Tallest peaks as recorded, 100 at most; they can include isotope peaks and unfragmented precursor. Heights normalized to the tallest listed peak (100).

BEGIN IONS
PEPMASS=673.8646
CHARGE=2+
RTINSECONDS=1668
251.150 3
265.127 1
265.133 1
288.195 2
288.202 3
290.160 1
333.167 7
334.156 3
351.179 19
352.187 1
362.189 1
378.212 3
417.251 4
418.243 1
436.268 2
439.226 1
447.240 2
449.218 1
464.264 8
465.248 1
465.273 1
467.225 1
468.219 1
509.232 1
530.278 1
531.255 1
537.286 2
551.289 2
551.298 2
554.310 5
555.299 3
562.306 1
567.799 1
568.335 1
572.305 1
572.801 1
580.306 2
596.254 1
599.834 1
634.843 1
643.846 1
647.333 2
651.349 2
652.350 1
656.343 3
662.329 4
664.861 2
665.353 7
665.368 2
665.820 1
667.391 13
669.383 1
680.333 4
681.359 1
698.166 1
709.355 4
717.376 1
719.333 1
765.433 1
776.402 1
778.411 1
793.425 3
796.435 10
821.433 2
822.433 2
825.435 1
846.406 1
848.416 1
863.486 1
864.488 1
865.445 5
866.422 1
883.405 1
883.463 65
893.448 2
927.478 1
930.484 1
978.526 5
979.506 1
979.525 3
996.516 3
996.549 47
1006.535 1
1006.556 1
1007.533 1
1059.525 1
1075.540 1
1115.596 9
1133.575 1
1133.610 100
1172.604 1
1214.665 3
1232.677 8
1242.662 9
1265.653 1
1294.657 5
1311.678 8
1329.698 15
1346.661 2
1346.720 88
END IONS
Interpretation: NVHLSEIHELR (firm)
Mods: none; Matched intensity: 78%; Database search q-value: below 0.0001; Protein match: Phosphoribosylamine--glycine ligase (purD, A0A3M7LCL0); Location: 43-53; Residues the ladder does not order: none
Fragment matches: y9 1133.610, parent 1346.720, y7 883.463, y8 996.549, b3 351.179, y5 667.391, y6 796.435, y9-18 1115.596, y10 1232.677, b4 464.264, b3-18 333.167, parent-17^2 665.353, y7-18 865.445, y4 554.310, b6-18 662.329, b6 680.333, y3 417.251, y2 288.202, b3-17 334.156, internal HL 251.150, y10-18 1214.665, b7 793.425, b5 551.289, parent-18^2+i 665.368, y4-17 537.286, a4 436.268, parent-18^2 664.861, b4-17 447.240, internal HLSE 467.225, b8 930.484, a7 765.433, b10 1172.604, b9 1059.525, b7-17 776.402

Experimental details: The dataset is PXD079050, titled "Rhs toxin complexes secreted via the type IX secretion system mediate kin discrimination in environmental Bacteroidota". The biological material was derived from Chryseobacterium nematophagum. Sample details: material: culture supernatant (secreted proteins); time: overnight culture; extract: TCA precipitation. Proteins were digested with trypsin. Acquisition instrument: timsTOF HT.